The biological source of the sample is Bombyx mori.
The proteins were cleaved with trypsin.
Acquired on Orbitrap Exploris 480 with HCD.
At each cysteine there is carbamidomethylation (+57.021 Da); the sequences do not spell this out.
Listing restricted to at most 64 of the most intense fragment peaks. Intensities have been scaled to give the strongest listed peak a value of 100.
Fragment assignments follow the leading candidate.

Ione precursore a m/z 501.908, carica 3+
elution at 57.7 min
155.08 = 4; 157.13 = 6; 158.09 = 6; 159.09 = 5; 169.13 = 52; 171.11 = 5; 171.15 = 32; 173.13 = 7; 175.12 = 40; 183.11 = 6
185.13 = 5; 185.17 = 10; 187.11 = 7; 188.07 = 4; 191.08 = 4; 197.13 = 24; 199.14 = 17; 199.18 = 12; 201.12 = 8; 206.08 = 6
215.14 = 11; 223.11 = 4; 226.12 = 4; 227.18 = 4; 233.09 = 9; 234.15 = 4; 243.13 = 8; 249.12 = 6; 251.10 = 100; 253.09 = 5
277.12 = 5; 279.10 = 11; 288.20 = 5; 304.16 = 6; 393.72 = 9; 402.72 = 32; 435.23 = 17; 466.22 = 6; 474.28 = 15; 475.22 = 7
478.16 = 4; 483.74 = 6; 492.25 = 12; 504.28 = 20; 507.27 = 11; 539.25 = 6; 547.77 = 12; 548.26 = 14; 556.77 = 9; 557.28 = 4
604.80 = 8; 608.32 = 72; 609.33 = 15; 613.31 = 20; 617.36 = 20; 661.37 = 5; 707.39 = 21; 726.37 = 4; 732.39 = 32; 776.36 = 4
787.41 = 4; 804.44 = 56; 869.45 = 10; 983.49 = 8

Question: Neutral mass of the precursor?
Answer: 1502.702 Da, obtained as 3 × (m/z − 1.00728).

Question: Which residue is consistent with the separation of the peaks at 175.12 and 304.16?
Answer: gap=129.04; residue=glutamate (E); residue mass=129.04

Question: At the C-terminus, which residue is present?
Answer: Arginine (R)

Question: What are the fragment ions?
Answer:
| m/z | ion |
|---|---|
| 175.12 | y1 |
| 304.16 | y2 |
| 504.28 | y4 |
| 617.36 | y5 |
| 732.39 | y6 |
| 869.45 | y7 |
| 435.23 | y7^2+ |
| 983.49 | y8 |
| 492.25 | y8^2+ |
| 556.77 | y9^2+ |
| 613.31 | y10^2+ |
| 279.10 | b2 |
| 158.09 | y1-NH3 |
| 483.74 | y8-NH3^2+ |
| 547.77 | y9-H2O^2+ |
| 548.26 | y9-NH3^2+ |
| 604.80 | y10-NH3^2+ |
| 251.10 | a2 |

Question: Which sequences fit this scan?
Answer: DYLENHDITVER [almost certain]

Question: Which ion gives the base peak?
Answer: The peak at m/z 251.10 comes from a2, that is, the first 2 residues (DY), charge 1+, minus CO.

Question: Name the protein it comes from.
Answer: Triokinase/FMN cyclase (A0A8R2R1K1), residues 286 to 297; number of other genes with the same peptide: 1.

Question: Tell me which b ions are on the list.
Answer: b2.

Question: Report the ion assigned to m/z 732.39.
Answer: Peak at m/z 732.39, assigned y6: the last 6 residues (DITVER), charge 1+.